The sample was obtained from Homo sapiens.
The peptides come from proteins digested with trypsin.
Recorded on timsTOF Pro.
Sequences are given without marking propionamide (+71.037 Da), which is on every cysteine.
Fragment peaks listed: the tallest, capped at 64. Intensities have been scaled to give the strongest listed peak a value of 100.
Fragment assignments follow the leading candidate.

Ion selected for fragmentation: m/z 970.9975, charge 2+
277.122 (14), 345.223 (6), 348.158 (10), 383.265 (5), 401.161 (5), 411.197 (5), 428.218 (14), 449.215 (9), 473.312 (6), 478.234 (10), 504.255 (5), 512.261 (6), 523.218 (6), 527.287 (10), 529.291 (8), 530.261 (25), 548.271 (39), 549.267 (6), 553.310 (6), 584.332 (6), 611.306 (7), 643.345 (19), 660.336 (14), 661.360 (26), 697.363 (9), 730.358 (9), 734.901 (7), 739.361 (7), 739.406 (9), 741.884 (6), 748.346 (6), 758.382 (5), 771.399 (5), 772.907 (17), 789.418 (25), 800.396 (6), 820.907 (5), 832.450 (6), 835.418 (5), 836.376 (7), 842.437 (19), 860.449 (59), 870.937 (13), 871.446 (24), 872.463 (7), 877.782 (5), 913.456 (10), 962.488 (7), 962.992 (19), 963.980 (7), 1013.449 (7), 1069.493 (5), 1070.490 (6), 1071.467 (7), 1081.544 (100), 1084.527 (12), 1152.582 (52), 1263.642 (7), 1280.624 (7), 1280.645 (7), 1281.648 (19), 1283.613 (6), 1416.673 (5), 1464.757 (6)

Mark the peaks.
473.312 = y4; 739.406 = y6; 913.456 = y7; 1081.544 = y9; 1152.582 = y10; 1280.645 = y11; 697.363 = y12(2+); 1464.757 = y13; 870.937 = y15(2+); 548.271 = b5; 661.360 = b6; 789.418 = b7; 860.449 = b8; 584.332 = y5-H2O; 530.261 = b5-H2O; 643.345 = b6-H2O; 771.399 = b7-H2O; 842.437 = b8-H2O; 832.450 = a8; 962.488 = prec-NH3(2+); 348.158 = internal FEA; 871.446 = y15(2+)+i

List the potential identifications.
TVFEALQAPACHENLVK [near certain, 99%]

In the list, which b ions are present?
b5, b6, b7 and b8.

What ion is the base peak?
The signal at m/z 1081.544 is annotated y9: the last 9 residues (PACHENLVK), charge 1+.